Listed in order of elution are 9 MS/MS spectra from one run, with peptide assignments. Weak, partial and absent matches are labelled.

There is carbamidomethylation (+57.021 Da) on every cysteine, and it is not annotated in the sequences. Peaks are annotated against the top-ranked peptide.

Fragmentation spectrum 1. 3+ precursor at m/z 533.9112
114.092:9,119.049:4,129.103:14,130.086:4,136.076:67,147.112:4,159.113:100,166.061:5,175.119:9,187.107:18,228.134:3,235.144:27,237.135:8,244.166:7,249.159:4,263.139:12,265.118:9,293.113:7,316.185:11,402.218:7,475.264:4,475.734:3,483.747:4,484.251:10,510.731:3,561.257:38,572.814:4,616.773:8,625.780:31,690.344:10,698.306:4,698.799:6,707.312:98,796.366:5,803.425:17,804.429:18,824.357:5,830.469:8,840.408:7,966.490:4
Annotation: 136.08 is Y immonium; 159.11 is a2; 175.12 is y1; 187.11 is b2; 235.14 is internal-VY-CO; 263.14 is internal-VY; 265.12 is internal-YE-CO; 293.11 is internal-YE; 316.19 is y5++; 475.26 is y4; 510.73 is y8++; 561.26 is y9++; 616.77 is y10-H2O++; 625.78 is y10++; 698.31 is y11-H2O++; 698.80 is y11-NH3++; 707.31 is y11++
Interpretation: SVYETCNDRVNSR 0.99
Cleavages seen: 7 of 12
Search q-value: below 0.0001
Precursor neutral mass: 1598.712 Da

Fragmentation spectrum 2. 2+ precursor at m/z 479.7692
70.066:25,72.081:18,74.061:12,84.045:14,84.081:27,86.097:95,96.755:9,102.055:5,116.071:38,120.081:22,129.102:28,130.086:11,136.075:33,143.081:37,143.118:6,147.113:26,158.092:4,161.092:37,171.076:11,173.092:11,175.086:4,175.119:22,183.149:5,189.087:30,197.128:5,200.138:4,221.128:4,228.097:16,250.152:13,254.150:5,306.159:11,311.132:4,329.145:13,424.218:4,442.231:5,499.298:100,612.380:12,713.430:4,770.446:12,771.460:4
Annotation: 70.07 is P immonium; 74.06 is T immonium; 86.10 is L/I immonium; 158.09 is y1-NH3; 161.09 is a2; 171.08 is b2-H2O; 175.12 is y1; 189.09 is b2; 228.10 is b3-H2O; 250.15 is y4++; 329.15 is b4-H2O; 442.23 is b5-H2O; 499.30 is y4; 612.38 is y5; 713.43 is y6; 770.45 is y7
Interpretation: STGTLPINR 0.99
Cleavages seen: 5 of 8
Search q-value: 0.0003
Precursor neutral mass: 957.524 Da

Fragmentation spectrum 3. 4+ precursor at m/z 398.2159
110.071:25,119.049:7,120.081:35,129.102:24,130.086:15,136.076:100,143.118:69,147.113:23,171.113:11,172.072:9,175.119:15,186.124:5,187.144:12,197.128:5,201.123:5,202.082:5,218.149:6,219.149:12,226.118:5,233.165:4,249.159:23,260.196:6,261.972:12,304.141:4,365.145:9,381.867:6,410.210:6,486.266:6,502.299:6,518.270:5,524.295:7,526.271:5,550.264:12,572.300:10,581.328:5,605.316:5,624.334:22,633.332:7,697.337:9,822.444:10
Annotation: 110.07 is H immonium; 129.10 is y1-H2O; 130.09 is y1-NH3; 136.08 is Y immonium; 147.11 is y1; 201.12 is y2-NH3; 218.15 is y2; 249.16 is a2; 381.87 is y10+++; 572.30 is y10++; 822.44 is y7
Interpretation: YLGLPSHPQHELAK 0.90
Cleavages seen: 4 of 13
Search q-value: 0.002
Precursor neutral mass: 1588.834 Da

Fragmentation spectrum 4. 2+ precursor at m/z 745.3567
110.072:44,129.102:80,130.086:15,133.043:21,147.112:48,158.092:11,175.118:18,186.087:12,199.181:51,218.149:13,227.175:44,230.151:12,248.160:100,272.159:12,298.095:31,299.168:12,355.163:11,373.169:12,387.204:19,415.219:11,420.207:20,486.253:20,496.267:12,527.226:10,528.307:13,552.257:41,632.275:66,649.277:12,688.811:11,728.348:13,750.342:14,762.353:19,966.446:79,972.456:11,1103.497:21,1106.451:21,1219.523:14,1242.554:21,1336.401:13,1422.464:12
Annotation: 110.07 is H immonium; 129.10 is y1-H2O; 130.09 is y1-NH3; 133.04 is C(cam) immonium; 147.11 is y1; 199.18 is a2; 227.18 is b2; 230.15 is y2-H2O; 248.16 is y2; 298.10 is internal-CH; 373.17 is y7-NH3++; 387.20 is b3; 420.21 is y4; 552.26 is y10++; 632.28 is y11++; 649.28 is y6; 688.81 is y12++; 728.35 is b6; 762.35 is y7; 966.45 is y9; 1103.50 is y10; 1242.55 is b11
Interpretation: IICHGFLNDGDTK 0.99
Cleavages seen: 9 of 12
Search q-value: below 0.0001
Precursor neutral mass: 1488.699 Da

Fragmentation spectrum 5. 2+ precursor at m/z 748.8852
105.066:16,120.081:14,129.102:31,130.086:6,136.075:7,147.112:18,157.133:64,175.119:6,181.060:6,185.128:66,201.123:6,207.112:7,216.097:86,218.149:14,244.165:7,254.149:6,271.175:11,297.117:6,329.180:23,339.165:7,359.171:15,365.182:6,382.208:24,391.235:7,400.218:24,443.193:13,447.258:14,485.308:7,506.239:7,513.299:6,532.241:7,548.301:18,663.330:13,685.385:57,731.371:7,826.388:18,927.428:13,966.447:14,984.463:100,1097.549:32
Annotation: 129.10 is y1-H2O; 130.09 is y1-NH3; 136.08 is Y immonium; 147.11 is y1; 157.13 is a2; 185.13 is b2; 201.12 is y2-NH3; 216.10 is internal-SQ; 218.15 is y2; 244.17 is a3; 254.15 is b3-H2O; 329.18 is y3-NH3; 382.21 is b4-H2O; 400.22 is b4; 447.26 is y4; 485.31 is a5; 513.30 is b5; 548.30 is y5; 663.33 is y6; 826.39 is y7; 927.43 is y8; 966.45 is y9-H2O; 984.46 is y9; 1097.55 is y10
Interpretation: ALSQIGTYDTTQAK 0.99
Cleavages seen: 10 of 13
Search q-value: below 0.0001
Precursor neutral mass: 1495.756 Da

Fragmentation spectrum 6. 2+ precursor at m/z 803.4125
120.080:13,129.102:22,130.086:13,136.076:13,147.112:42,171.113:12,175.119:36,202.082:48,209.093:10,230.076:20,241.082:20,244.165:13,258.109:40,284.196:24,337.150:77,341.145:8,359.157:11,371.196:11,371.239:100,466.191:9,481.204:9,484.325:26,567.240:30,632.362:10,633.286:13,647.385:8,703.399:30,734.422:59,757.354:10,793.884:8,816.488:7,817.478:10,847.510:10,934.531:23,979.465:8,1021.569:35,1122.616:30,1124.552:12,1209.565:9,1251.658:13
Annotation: 136.08 is Y immonium; 175.12 is y1; 209.09 is b2-H2O; 258.11 is internal-QE; 337.15 is b3-H2O; 341.15 is internal-QET-H2O; 359.16 is internal-QET; 371.24 is y3; 466.19 is b4-H2O; 484.33 is y4; 567.24 is b5-H2O; 647.39 is y5; 734.42 is y6; 847.51 is y7; 934.53 is y8; 1021.57 is y9; 1122.62 is y10; 1251.66 is y11
Interpretation: EPQETSSISYLPVR 0.99
Cleavages seen: 10 of 13
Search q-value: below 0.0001
Precursor neutral mass: 1604.810 Da

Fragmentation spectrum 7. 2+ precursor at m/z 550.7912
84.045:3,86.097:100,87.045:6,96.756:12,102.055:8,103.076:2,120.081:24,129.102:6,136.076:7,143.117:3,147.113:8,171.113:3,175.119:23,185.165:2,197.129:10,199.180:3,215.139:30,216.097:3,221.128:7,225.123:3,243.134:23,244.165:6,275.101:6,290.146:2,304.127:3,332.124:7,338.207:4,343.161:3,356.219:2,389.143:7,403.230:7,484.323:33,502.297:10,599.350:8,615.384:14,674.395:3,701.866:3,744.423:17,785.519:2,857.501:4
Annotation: 84.05 is a1; 86.10 is L/I immonium; 136.08 is Y immonium; 143.12 is internal-GL-CO; 171.11 is internal-GL; 175.12 is y1; 275.10 is b2; 304.13 is a3; 332.12 is b3; 343.16 is internal-GGLD; 389.14 is b4; 484.32 is y4; 599.35 is y5
Interpretation: [-17.0265]-QYGGLDPLVR 0.99
Cleavages seen: 6 of 9
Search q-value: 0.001
Precursor neutral mass: 1099.568 Da
Likely also present: ELIELVLDR (2+, m/z 550.32): 243.13 is b2; 290.15 is y2; 356.22 is b3; 403.23 is y3; 502.30 is y4; 615.38 is y5; 744.42 is y6; 857.50 is y7

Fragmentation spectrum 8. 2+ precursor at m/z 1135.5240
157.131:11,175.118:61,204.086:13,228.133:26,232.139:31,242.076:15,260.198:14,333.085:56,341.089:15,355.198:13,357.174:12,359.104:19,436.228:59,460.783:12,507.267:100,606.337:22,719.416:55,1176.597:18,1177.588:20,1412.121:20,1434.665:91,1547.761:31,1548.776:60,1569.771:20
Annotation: 175.12 is y1; 228.13 is internal-LN; 232.14 is y2; 333.09 is b3; 436.23 is y4; 507.27 is y5; 606.34 is y6; 719.42 is y7; 1176.60 is y11; 1434.67 is y13; 1547.76 is y14
Interpretation: DGCLNYIEENDEVLVAGFGR 0.99
Cleavages seen: 10 of 19
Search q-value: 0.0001
Precursor neutral mass: 2269.033 Da

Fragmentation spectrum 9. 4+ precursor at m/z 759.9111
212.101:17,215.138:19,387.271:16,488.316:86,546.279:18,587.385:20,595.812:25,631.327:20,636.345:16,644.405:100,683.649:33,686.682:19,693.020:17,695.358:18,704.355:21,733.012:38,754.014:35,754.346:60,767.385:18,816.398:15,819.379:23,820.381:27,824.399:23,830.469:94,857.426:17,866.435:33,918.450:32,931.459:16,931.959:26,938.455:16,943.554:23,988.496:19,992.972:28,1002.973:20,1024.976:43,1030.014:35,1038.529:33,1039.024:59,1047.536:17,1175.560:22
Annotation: 215.14 is internal-TI; 387.27 is y3; 488.32 is y4; 587.39 is y5; 644.41 is y6; 830.47 is y8; 866.44 is b15-NH3++; 931.46 is b16-H2O++; 931.96 is b16-NH3++; 943.55 is y9; 988.50 is b17-NH3++; 1038.53 is b18-H2O++; 1039.02 is b18-NH3++; 1047.54 is b18++
Interpretation: QVNETILHDDRVQLSMLTLADGVTLVR 0.60
Precursor neutral mass: 3035.615 Da

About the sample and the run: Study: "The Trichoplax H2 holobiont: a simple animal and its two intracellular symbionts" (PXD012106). This one is from Trichoplax sp. H2. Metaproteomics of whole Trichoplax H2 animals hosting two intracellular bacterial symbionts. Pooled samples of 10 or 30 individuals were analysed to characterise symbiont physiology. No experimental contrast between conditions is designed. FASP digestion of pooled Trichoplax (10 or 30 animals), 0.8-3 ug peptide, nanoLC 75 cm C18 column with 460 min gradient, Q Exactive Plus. Conditions of this sample: material: whole animals. Protease: trypsin. Ions fragmented via HCD.